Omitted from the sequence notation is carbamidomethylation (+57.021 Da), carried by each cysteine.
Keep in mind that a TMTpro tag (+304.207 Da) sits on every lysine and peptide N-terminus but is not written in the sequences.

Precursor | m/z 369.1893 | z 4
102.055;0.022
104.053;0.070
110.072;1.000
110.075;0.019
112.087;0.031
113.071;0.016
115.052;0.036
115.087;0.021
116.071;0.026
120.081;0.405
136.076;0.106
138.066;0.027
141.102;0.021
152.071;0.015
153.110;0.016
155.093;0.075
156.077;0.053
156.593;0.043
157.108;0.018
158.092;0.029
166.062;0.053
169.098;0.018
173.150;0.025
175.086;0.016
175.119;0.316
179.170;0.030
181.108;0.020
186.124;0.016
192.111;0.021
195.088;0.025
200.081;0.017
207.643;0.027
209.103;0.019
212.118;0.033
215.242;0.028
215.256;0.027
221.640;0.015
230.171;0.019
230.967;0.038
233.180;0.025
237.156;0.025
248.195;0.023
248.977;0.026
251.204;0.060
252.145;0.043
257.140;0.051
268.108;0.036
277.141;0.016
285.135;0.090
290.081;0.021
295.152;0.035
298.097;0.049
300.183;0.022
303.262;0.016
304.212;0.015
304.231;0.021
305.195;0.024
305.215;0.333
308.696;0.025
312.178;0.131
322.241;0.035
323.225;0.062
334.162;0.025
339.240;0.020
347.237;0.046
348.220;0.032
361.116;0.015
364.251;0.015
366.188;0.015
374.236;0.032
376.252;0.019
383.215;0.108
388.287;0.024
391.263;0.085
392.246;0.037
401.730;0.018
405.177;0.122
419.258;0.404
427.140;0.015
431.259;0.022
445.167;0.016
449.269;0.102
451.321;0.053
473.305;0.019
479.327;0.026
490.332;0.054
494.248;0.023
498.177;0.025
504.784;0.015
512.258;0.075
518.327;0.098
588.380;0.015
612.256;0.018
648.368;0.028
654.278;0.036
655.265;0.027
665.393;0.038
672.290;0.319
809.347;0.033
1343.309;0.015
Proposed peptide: NVFHCEAHR (confidence 0.99)
Mods: only the fixed ones
Elemental formula: C57[13C]7H97N19[15N]2O17S
Monoisotopic mass: 1472.7268 Da
Bond coverage: 8 of 8
Order taken from the database: none
Peak labels: imm(H) 110.072; imm(F) 120.081; b_1 419.258; tag ion 305.215; y_5 672.290; y_1 175.119; y_2 312.178; y_6 2+ 405.177; y_3 383.215; b_2 518.327; FH internal 285.135; a_1 391.263; y_4 512.258; a_2 490.332; FH-CO internal 257.140; HC internal 298.097; y_2 2+ 156.593; b_3 665.393; y_5-H2O 654.278; y_2-NH3 295.152; y_6 809.347; imm(R-NH3) 112.087; y_1-NH3 158.092; b_3-NH3 648.368; y_5-NH3 655.265; HCEA internal 498.177; y_4-H2O 494.248; imm(E) 102.055; CE internal 290.081; y_3 2+ 192.111; AH-CO internal 181.108; AH internal 209.103; y_1-H2O 157.108; b_4 2+ 401.730; FHC internal 445.167; y_3-NH3 366.188; CEA internal 361.116; HCE internal 427.140

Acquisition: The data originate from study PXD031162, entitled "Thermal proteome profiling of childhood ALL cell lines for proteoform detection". Source species: Homo sapiens. The sample: material: cells; health: childhood B cell precursor acute lymphoblastic leukemia; extract: soluble protein after heat treatment; fraction: 55. Proteolysis was carried out with trypsin. Instrument = Q Exactive HF; fragmentation = HCD.